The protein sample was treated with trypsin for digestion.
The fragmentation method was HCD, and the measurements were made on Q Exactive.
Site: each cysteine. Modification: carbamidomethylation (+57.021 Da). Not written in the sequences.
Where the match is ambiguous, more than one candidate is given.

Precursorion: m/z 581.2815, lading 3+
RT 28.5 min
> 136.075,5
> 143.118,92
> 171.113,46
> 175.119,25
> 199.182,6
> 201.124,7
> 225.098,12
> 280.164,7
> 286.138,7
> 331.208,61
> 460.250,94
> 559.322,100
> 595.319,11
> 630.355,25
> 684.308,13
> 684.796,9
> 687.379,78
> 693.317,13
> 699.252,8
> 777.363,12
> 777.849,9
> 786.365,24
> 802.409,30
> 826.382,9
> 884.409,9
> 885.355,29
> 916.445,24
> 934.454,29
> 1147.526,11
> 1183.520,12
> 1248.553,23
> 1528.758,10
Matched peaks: y1+ +R at 175.119, y3+ +GV at 331.208, y4+ +E at 460.250, y5+ +V at 559.322, y5++ at 280.164, y6+ +A at 630.355, y7+ +G at 687.379, y8+ +D at 802.409, y9+ +N at 916.445, y11+ +CA at 1147.526, y12+ +T at 1248.553, y13++ +H at 693.317, y15++ +VS at 786.365, b2+ +AV at 171.113, b6+ at 595.319, b8+ +CA at 826.382, b12+ at 1183.520, y13-H2O++ at 684.308, y13-NH3++ at 684.796, y15-H2O++ at 777.363, y15-NH3++ at 777.849, a2+ at 143.118, int. SH at 225.098, int. VEG at 286.138
Proposed sequence: AVVSHTCANDGAVEGVR
Certainty: 99%
Modifications: only the fixed ones; Elemental formula: C70H116N24O26S; Calculated monoisotopic mass: 1740.8213 Da; Mass error: +0.8 ppm; Matched intensity: 88%; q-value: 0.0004; Precursor neutral mass: 1740.823 Da; Residues whose order the peaks leave open: A1-V2, V3-S4, C7-A8, G15-V16